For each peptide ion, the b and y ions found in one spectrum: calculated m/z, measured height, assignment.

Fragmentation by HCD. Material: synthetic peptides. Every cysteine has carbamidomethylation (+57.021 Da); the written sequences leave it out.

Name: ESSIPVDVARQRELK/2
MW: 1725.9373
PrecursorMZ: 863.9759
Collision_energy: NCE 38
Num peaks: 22
147.113 9 y1
217.082 13 b2
260.197 7 y2
304.114 47 b3
417.198 2 b4
450.772 3 y7²⁺
500.307 100 y8²⁺
545.341 6 y4
557.820 6 y9²⁺
655.881 37 y11²⁺
669.860 8 b12²⁺
673.399 8 y5
712.423 8 y12²⁺
734.381 15 b13²⁺
755.939 4 y13²⁺
790.923 29 b14²⁺
799.455 22 y14²⁺
829.500 3 y6
999.606 9 y8
1054.553 6 b10
1114.633 3 y9
1310.754 25 y11

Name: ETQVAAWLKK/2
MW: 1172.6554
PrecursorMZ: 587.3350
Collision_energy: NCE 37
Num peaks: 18
147.113 25 y1
231.098 8 b2
275.208 61 y2
323.208 2 y5²⁺
358.726 4 y6²⁺
359.156 15 b3
388.292 35 y3
408.261 1 y7²⁺
458.225 3 b4
472.290 1 y8²⁺
522.814 3 y9²⁺
574.371 33 y4
600.299 1 b6
645.408 40 y5
716.445 100 y6
815.514 57 y7
899.462 1 b8
943.572 15 y8

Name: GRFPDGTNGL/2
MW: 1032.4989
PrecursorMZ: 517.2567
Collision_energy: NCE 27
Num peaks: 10
132.102 89 y1
189.123 71 y2
214.130 23 b2
303.166 21 y3
361.198 30 b3
573.278 56 b5
630.299 34 b6
731.347 66 b7
845.390 100 b8
902.411 72 b9

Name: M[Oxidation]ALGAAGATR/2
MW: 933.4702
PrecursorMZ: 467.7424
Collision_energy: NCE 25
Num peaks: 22
175.119 2 y1
219.080 51 b2
238.135 1 y5²⁺
273.653 1 y6²⁺
276.167 2 y2
302.164 1 y7²⁺
332.164 43 b3
347.204 2 y3
358.706 3 y8²⁺
389.185 3 b4
394.225 1 y9²⁺
404.225 14 y4
460.222 4 b5
475.262 21 y5
531.260 2 b6
546.299 13 y6
588.281 1 b7
603.321 100 y7
659.318 1 b8
716.405 46 y8
760.366 1 b9
787.442 7 y9

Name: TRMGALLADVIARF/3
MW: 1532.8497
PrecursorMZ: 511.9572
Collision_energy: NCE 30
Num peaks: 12
166.086 41 y1
372.215 14 b7²⁺
393.224 34 y3
506.309 77 y4
517.255 17 b5
605.377 39 y5
630.339 100 b6
684.893 12 b13²⁺
720.404 81 y6
743.423 48 b7
791.441 47 y7
929.487 30 b9

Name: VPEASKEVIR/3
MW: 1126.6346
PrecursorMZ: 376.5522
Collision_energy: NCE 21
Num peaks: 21
175.119 2 y1
194.139 1 y3²⁺
197.128 1 b2
258.661 1 y4²⁺
288.203 1 y2
322.708 1 y5²⁺
326.171 1 b3
366.224 1 y6²⁺
371.193 1 b7²⁺
387.271 2 y3
401.743 5 y7²⁺
466.264 12 y8²⁺
484.240 1 b5
514.790 100 y9²⁺
516.314 4 y4
612.335 1 b6
644.409 1 y5
731.441 2 y6
741.378 1 b7
802.478 4 y7
931.521 1 y8